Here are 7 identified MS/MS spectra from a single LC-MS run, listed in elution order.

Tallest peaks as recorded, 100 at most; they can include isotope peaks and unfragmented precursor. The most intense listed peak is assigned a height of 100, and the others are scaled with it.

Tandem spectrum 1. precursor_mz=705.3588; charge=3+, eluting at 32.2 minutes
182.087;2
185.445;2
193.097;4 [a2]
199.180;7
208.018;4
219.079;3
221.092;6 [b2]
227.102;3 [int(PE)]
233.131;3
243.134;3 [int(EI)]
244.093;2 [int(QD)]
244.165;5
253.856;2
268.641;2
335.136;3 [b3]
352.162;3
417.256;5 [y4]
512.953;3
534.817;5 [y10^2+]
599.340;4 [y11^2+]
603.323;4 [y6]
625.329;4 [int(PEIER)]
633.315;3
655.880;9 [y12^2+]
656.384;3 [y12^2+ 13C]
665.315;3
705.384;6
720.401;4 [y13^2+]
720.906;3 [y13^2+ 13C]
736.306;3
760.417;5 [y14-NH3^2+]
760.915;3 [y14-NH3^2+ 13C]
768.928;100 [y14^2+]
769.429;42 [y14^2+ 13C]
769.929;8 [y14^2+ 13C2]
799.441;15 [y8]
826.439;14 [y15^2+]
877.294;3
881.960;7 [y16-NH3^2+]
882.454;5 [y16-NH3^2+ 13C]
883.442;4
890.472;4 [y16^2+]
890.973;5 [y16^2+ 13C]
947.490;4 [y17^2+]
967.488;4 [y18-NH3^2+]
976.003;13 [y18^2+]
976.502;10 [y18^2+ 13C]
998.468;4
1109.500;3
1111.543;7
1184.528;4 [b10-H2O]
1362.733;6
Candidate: YGNQDPEIERIPVGEGGKR
Est. probability: 99%

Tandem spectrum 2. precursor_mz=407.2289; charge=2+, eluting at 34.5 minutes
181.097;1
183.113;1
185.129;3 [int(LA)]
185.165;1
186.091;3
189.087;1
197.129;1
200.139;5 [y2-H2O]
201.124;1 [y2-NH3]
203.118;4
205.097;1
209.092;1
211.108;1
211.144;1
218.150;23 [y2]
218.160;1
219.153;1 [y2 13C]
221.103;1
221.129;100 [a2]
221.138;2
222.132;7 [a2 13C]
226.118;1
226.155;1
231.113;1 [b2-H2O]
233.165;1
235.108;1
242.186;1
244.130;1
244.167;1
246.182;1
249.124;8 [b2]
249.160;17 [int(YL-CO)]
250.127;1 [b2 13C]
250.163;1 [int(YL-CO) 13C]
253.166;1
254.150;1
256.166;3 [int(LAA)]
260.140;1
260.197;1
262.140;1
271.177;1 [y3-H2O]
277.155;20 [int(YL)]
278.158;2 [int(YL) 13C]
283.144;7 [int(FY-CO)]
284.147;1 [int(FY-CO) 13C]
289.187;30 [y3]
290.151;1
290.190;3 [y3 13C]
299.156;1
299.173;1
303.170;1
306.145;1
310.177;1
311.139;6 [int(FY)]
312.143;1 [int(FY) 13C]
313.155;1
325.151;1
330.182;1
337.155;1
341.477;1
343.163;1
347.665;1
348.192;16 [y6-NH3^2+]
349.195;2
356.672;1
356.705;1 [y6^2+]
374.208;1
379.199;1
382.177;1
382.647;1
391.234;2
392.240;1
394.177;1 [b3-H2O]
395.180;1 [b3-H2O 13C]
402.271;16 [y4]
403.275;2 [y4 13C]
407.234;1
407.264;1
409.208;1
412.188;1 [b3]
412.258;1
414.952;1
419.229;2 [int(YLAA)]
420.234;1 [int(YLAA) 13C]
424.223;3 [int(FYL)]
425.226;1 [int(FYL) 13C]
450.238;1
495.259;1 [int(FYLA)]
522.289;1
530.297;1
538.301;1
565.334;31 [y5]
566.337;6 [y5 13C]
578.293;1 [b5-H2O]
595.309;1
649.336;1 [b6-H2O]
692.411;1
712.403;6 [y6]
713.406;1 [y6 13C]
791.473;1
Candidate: TFYLAAK
Est. probability: 99%

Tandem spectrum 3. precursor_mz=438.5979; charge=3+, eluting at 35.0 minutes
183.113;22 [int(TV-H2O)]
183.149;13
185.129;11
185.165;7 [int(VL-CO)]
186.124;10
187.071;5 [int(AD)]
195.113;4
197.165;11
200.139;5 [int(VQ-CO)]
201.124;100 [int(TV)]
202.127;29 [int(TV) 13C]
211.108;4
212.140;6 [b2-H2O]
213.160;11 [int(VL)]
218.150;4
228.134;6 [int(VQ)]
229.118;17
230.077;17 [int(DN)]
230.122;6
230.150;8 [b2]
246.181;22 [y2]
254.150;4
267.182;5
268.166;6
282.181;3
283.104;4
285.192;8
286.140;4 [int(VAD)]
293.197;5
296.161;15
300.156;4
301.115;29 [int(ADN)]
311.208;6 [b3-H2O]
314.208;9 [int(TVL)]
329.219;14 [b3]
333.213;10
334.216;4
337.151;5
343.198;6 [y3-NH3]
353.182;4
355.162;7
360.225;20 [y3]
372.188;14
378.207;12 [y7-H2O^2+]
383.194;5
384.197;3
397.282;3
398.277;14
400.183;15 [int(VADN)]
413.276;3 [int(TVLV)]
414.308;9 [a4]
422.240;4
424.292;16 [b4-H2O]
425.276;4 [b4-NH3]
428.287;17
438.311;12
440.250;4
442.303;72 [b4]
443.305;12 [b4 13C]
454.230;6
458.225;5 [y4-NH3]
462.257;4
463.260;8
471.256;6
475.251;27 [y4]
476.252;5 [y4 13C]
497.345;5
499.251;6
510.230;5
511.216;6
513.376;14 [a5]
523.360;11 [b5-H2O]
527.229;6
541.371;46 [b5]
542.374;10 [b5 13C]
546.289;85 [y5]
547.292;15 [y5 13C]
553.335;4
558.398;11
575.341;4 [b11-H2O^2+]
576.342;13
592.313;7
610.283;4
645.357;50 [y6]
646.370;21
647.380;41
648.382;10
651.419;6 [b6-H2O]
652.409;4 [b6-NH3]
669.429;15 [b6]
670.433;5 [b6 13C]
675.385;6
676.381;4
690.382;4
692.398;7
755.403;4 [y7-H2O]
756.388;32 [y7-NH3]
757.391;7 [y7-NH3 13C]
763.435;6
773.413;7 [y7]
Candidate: KTVLVQVADNVK
Est. probability: 99%

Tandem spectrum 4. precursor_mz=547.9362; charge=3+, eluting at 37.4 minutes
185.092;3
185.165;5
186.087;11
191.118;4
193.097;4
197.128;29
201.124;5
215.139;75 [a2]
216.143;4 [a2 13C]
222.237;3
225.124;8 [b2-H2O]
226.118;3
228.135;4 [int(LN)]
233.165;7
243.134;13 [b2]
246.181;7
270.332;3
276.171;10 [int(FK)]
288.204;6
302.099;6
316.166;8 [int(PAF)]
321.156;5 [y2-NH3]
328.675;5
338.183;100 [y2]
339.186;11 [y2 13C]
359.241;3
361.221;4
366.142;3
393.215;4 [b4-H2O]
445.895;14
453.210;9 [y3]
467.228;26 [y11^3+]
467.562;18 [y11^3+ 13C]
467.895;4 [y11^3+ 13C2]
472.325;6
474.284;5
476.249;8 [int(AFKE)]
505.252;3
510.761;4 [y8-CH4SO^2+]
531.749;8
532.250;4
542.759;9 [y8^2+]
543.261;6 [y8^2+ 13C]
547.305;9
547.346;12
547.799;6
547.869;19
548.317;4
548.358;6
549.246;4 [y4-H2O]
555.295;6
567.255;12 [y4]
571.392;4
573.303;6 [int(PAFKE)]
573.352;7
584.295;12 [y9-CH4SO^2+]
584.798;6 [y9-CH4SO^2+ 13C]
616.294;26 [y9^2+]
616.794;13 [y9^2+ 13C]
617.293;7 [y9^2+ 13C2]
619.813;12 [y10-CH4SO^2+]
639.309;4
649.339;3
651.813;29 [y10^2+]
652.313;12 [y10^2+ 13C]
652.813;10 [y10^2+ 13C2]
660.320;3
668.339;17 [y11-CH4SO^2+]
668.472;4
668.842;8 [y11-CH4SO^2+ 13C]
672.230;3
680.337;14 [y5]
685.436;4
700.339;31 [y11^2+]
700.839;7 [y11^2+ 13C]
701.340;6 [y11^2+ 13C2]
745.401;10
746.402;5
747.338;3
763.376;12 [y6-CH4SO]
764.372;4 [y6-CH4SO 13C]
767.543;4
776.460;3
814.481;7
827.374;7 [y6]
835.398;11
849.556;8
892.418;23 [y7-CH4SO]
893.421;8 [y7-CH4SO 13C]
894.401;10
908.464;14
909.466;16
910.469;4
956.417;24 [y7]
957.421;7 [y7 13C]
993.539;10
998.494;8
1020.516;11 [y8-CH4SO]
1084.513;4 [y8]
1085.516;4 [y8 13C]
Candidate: ELPAFKEM(ox)LNDYR
Est. probability: 99%

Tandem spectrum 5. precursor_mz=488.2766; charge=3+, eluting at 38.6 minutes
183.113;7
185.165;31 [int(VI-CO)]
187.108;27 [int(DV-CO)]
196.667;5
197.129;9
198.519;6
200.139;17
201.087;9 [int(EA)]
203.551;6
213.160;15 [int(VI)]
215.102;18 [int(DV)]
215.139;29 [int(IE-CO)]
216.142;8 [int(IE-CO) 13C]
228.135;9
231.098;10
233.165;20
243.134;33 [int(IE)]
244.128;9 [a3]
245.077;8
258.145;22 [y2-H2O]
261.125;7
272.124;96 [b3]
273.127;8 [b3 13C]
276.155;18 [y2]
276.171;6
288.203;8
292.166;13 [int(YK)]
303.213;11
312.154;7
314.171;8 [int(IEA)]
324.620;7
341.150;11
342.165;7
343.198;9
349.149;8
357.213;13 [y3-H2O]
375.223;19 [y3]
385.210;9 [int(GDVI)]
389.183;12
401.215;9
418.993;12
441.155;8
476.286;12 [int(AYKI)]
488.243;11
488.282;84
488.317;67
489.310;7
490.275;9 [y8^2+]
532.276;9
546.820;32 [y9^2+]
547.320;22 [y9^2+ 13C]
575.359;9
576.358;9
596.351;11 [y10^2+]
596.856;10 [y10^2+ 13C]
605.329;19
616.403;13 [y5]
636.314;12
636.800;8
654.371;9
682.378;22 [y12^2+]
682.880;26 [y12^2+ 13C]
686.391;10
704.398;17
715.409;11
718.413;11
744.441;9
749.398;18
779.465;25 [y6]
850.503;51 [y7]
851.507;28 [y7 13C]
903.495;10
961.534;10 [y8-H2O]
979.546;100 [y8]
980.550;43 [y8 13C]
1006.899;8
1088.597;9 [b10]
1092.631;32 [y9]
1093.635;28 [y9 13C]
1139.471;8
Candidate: VGDVIEAYKIVEK
Est. probability: 99%

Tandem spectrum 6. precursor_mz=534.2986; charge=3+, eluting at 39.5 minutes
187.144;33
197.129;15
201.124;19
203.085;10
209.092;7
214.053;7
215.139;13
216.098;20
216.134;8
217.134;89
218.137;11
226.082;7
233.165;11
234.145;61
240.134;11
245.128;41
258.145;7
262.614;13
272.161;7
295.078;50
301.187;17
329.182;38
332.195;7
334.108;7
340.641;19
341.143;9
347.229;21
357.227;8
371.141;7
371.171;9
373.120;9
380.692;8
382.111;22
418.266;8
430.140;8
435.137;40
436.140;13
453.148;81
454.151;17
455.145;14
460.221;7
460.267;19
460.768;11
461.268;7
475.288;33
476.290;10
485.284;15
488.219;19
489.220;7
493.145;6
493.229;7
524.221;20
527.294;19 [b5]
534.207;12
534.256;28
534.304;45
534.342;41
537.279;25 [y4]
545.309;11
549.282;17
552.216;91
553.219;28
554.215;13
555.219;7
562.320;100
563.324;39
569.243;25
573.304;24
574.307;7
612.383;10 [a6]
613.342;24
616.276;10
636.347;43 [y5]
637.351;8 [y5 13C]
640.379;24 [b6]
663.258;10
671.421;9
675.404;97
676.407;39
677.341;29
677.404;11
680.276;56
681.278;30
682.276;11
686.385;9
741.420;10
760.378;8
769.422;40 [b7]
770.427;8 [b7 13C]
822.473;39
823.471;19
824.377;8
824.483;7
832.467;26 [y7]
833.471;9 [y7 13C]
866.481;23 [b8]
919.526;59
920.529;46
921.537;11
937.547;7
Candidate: LREAGIEPVVSQFR
Est. probability: 90%

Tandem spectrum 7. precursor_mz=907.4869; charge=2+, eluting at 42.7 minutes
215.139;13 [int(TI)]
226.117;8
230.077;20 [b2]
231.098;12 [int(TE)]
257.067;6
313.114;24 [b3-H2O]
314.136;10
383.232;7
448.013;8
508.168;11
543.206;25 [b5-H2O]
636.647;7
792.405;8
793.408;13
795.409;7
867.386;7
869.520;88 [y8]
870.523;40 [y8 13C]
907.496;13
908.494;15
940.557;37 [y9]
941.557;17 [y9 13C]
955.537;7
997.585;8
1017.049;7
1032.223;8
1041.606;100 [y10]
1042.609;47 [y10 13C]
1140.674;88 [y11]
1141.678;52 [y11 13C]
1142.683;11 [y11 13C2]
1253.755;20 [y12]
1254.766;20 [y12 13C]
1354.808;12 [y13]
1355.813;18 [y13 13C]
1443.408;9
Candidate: NDTETIVTAPTAIIQAR
Est. probability: 90%

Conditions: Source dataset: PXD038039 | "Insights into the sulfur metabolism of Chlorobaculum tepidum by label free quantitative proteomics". The sample under study is from Chlorobaculum tepidum TLS. The sample: material: extracellular sulfur globules; time: 40 hours post incubation. The protein sample was treated with trypsin for digestion. Fragmentation technique: HCD.